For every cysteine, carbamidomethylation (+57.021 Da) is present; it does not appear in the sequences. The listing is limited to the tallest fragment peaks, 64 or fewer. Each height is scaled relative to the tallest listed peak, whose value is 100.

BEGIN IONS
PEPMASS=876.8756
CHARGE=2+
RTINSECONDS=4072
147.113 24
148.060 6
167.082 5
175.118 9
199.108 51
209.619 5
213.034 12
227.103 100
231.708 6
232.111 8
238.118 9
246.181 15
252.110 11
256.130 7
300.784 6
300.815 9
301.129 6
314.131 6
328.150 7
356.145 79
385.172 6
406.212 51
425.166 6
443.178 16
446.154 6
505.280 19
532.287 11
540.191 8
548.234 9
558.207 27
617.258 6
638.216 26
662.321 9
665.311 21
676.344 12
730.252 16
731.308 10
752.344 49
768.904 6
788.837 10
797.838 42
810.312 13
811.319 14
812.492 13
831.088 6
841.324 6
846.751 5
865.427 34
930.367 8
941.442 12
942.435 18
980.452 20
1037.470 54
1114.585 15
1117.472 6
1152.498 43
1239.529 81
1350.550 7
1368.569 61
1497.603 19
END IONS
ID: ASPEESDGDLSCVCVK
Match probability: 99%
Runners-up: none
Molecular formula: C69H113N19O30S2 | Mass error: +1.4 ppm | Share of listed intensity explained: 71% | Precursor neutral mass: 1751.737 Da | Order not fixed by the main ion series: A1-S2
Ions assigned: 227.10 = int PE, 1239.53 = y(11), 356.15 = int PEE, 1368.57 = y(12), 1037.47 = y(9), 406.21 = y(3), 199.11 = int PE-CO, 752.34 = y(6), 1152.50 = y(10), 797.84 = y(14)++, 865.43 = y(7), 558.21 = int PEESD, 147.11 = y(1), 665.31 = y(5), 980.45 = y(8), 505.28 = y(4), 1497.60 = y(13), 443.18 = int SPEE, 246.18 = y(2), 788.84 = y(14)-H2O++, 238.12 = b(3)-H2O, 1350.55 = y(12)-H2O, 256.13 = b(3), 385.17 = b(4)

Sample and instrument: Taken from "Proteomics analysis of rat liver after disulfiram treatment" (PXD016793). Taxon: Rattus norvegicus. Conditions of this sample: strain: Sprague-Dawley; material: liver; treatment: disulfiram; dose: 100 mg/kg body weight; medium: standard diet; time: 12 weeks. Digestion enzyme: trypsin. Which instrument and fragmentation? Q Exactive and HCD.